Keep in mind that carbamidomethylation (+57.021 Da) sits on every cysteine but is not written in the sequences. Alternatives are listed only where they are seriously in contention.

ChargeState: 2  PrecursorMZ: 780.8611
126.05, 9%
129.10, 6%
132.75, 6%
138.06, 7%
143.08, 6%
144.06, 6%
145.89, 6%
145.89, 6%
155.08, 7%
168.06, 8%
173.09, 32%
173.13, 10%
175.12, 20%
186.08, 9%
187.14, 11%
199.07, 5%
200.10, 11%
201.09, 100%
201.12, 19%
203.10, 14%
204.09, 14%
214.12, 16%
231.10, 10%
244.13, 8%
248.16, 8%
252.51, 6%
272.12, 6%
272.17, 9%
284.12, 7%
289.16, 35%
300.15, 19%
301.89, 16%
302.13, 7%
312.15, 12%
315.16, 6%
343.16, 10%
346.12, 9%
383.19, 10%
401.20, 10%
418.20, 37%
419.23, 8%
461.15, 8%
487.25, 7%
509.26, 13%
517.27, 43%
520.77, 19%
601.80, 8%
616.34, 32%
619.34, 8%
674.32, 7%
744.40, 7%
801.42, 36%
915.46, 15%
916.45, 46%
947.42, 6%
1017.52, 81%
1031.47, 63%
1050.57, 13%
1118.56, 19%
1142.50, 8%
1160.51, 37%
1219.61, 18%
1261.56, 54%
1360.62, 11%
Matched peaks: a2+ 173.09, internal VT-CO 173.13, y1+ 175.12, b2+ 201.09, internal VT 201.12, internal TE-CO 203.10, internal TE 231.10, y2+ 289.16, b3+ 300.15, internal VEN 343.16, internal TED 346.12, b4-H2O+ 383.19, b4+ 401.20, y3+ 418.20, internal TEDD 461.15, y4+ 517.27, y5+ 616.34, y6+ 744.40, y7+ 801.42, y8+ 916.45, y9+ 1031.47, y10-H2O+ 1142.50, y10+ 1160.51, y11+ 1261.56, y12+ 1360.62
Match: AQ(+0.98)VTEDDGQVVENR, 98%
Intensity explained: 61%; Protein: Protocadherin Fat 4 (FAT4, A0A2B4T2G2); Taxon: Stylophora pistillata; Order not shown by the fragments: A1-Q2

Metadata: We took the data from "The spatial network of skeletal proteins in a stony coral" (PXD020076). The sample was taken from Stylophora pistillata. Sample conditions: material: skeleton (cleaned skeletal powder); treatment: BS3 cross-linking; extract: EDTA-insoluble skeletal organic matrix. Protein digestion was performed with trypsin. Instrument = Q Exactive HF.